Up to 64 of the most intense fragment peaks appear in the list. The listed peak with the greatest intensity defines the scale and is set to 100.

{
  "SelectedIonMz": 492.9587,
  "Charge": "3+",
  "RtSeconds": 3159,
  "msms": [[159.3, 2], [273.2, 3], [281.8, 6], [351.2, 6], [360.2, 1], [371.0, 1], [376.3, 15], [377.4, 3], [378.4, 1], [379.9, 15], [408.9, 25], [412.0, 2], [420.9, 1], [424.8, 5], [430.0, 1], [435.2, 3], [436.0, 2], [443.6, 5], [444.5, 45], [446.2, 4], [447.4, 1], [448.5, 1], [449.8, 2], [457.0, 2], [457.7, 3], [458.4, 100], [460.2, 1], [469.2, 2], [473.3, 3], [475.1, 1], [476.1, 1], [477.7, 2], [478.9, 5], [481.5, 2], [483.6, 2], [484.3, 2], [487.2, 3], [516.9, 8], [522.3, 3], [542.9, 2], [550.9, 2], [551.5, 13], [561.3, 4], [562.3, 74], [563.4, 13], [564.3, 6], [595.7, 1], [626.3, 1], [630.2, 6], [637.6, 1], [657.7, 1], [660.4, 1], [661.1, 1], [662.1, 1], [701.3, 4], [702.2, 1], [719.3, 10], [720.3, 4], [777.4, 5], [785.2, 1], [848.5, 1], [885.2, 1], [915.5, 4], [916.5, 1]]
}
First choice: (+229.16)-FEVNPVWK(+229.16) (99%)
Modifications: a TMT 6/10/11-plex tag on the N-terminus and a TMT 6/10/11-plex tag on K8
Monoisotopic mass: 1475.8542 Da
Cleavages seen: 4 of 7
Protein: CTP synthase 1 (CTPS1, P17812)
Residues: 482-489
Taxon: Homo sapiens
Fragment ions:
* 376.3 = y1
* 562.3 = y2
* 281.8 = y2^2+
* 379.9 = y4^2+
* 719.3 = b4
* 408.9 = b5^2+
* 915.5 = b6
* 458.4 = b6^2+
* 551.5 = b7^2+
* 351.2 = b4-H2O^2+
* 487.2 = p-H2O^3+
* 563.4 = y2 iso1
* 720.3 = b4 iso1
* 916.5 = b6 iso1

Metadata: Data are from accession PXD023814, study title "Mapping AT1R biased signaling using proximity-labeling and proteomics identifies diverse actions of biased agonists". Taxonomy: Homo sapiens. Protease: trypsin. Frag. method: CID. Fragment tolerance: 0.5 m/z.